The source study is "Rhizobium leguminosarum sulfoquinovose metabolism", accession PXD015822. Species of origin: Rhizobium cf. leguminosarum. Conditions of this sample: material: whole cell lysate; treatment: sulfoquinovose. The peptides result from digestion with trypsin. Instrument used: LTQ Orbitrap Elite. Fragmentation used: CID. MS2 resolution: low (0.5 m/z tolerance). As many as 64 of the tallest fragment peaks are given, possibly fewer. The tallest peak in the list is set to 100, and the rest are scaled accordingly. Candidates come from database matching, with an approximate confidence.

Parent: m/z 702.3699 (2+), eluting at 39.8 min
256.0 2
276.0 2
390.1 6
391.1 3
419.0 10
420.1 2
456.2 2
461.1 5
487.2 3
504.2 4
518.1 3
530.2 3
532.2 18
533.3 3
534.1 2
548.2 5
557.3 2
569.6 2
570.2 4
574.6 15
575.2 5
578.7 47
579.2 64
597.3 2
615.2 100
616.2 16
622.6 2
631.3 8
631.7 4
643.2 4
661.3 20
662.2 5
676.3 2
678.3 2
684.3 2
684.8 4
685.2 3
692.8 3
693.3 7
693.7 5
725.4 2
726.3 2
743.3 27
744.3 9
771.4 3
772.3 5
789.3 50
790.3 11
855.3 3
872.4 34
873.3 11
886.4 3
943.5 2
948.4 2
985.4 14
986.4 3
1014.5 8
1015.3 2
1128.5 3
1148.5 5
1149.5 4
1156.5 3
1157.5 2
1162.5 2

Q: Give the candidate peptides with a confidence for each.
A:
- AAIYLEQPGANTR [99%]

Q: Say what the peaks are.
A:
- 256.0: b3
- 276.0: y2
- 390.1: y3
- 419.0: b4
- 420.1: b4 isotope
- 461.1: y4
- 504.2: a5
- 518.1: y5
- 532.2: b5
- 533.3: b5 isotope
- 574.6: y10++
- 597.3: y6-H2O
- 615.2: y6
- 616.2: y6 isotope
- 631.3: y11++
- 643.2: b6-H2O
- 661.3: b6
- 662.2: b6 isotope
- 693.3: prec-H2O++
- 725.4: y7-H2O
- 726.3: y7-NH3
- 743.3: y7
- 744.3: y7 isotope
- 771.4: b7-H2O
- 772.3: b7-NH3
- 789.3: b7
- 790.3: b7 isotope
- 855.3: y8-NH3
- 872.4: y8
- 873.3: y8 isotope
- 886.4: b8
- 943.5: b9
- 985.4: y9
- 1014.5: b10
- 1015.3: b10 isotope
- 1128.5: b11
- 1148.5: y10
- 1149.5: y10 isotope